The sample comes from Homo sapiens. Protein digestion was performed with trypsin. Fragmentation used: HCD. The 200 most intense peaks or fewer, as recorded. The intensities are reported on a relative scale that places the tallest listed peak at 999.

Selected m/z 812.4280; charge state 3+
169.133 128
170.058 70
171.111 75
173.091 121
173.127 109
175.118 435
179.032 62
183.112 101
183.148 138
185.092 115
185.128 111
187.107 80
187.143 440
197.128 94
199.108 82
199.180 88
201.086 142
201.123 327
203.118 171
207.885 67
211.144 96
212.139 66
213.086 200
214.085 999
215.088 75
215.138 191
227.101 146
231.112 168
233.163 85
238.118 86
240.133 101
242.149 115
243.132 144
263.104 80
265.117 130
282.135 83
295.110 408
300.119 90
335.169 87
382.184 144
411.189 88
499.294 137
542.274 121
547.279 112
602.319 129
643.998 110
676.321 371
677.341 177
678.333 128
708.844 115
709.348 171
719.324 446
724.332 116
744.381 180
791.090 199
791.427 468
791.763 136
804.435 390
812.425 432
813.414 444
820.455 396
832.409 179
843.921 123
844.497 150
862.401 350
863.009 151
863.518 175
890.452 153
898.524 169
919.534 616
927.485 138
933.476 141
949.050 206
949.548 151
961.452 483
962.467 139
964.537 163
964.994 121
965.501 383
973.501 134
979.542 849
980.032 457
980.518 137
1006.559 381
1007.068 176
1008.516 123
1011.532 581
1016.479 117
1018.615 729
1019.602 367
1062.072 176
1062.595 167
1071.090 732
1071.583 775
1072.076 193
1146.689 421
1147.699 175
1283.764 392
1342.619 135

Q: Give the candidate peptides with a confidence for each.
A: FM(+15.99)EDTAAEKLHKVVNSILAFR
Chance of being right: 99%

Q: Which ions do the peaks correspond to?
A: 175.118 [y1]; 231.112 [b2-64]; 295.110 [b2]; 709.348 [b12^2]; 791.090 [precursor-64^3]; 791.427 [precursor-64^3 13C]; 791.763 [precursor-64^3 13C2]; 812.425 [precursor^3]; 820.455 [y7]; 863.009 [y15^2]; 863.518 [y15^2 13C]; 898.524 [y16^2]; 919.534 [y8]; 949.050 [y17^2]; 949.548 [y17^2 13C]; 965.501 [b17^2]; 1006.559 [y18^2]; 1007.068 [y18^2 13C]; 1018.615 [y9]; 1062.072 [y19-18^2]; 1062.595 [y19-17^2]; 1071.090 [y19^2]; 1146.689 [y10]; 1147.699 [y10 13C]; 1283.764 [y11]

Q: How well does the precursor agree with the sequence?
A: theoretical_mz=812.4299; error=-2.3 ppm.

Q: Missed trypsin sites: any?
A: 2, on the C-terminal side of K9 and K12.

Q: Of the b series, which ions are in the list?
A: b2, b12 and b17.